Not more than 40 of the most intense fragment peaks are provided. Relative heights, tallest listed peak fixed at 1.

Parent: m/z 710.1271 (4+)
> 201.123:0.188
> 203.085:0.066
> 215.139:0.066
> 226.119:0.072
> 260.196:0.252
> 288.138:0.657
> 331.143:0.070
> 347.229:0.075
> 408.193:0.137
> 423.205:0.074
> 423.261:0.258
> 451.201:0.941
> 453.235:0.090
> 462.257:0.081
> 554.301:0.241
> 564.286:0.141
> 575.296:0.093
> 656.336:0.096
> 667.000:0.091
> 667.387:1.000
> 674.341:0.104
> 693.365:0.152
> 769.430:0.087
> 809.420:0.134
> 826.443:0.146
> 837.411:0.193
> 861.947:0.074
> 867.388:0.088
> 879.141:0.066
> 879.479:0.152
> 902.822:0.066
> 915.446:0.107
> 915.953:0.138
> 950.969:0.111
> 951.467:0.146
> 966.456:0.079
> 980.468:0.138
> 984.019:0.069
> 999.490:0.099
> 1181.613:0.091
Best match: MAC[Carbamidomethyl]AVLLLDKAPTFHHMQVLVN[Deamidated]TVK [55%]
Assigned peaks:
y23³⁺ isotope 879.479
y14²⁺ 826.443
y4 462.257
y3 347.229
y15²⁺ 861.947
y24³⁺ 902.822
b2 203.085
y23³⁺ 879.141

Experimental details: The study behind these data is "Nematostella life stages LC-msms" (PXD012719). The sample derives from Nematostella vectensis. Digest: trypsin. Instrument: Q Exactive (fragmentation by HCD).